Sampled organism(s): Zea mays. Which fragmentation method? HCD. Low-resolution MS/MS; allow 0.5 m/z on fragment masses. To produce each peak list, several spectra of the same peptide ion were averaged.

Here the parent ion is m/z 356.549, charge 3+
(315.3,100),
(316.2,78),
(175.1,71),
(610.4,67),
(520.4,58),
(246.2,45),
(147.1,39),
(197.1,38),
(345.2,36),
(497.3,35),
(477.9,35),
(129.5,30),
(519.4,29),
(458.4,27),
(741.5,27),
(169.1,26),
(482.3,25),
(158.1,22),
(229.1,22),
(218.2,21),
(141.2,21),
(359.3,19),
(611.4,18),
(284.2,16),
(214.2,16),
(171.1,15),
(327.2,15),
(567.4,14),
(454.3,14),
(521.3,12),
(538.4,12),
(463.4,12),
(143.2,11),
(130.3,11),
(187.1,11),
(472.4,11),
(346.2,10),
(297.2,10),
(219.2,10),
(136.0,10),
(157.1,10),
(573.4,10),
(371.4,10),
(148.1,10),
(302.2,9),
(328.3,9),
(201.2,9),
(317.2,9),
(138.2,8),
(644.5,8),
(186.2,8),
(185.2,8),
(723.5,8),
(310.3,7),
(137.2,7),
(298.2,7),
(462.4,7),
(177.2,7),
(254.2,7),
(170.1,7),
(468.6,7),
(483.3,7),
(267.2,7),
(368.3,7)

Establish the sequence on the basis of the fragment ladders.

Precursor at m/z 356.549 and 3+, hence neutral mass 1066.625 Da.

y-ion ladder, read starting at the C-terminus, from H2O plus a proton (19.018):
y1 175.1: +156.1 = R
y2 246.2: +71.1 = A
y3 345.2: +99.0 = V
y4 458.4: +113.2 = L/I
y5 573.4: +115.0 = D
y6 644.5: +71.1 = A
y7 741.5: +97.0 = P
From the last y ion up to MH+: 326.1 = perhaps Y + Y

b series from the N-terminal end, starting value H+ (1.007):
b2 171.1: +170.1 = a mass that would fit A + V, or G + L/I
b3 327.2: +156.1 = R
b? 610.4: +283.2 = a mass that would fit P + W
b? 723.5: +113.1 = L/I
The gap from the last b ion to the whole peptide (MH+, less water) is 326.1, which corresponds to perhaps Y + Y

Partial sequence: {170.1}RPADLVAR. Leu and Ile weigh the same, so both are written L.

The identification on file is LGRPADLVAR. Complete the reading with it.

Gap 170.1 -> LG (170.106)
The peptide's calculated mass is 1066.625 Da.

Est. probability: 99%
Annotated peaks: 143.2 = a2 | 157.1 = y1-H2O | 158.1 = y1-NH3 | 171.1 = b2 | 175.1 = y1 | 229.1 = y2-NH3 | 246.2 = y2 | 310.3 = b3-NH3 | 327.2 = b3 | 345.2 = y3 | 371.4 = y7²⁺ | 458.4 = y4 | 477.9 = y9²⁺ | 573.4 = y5 | 610.4 = b6 | 611.4 = b6 isotope | 644.5 = y6 | 723.5 = b7 | 741.5 = y7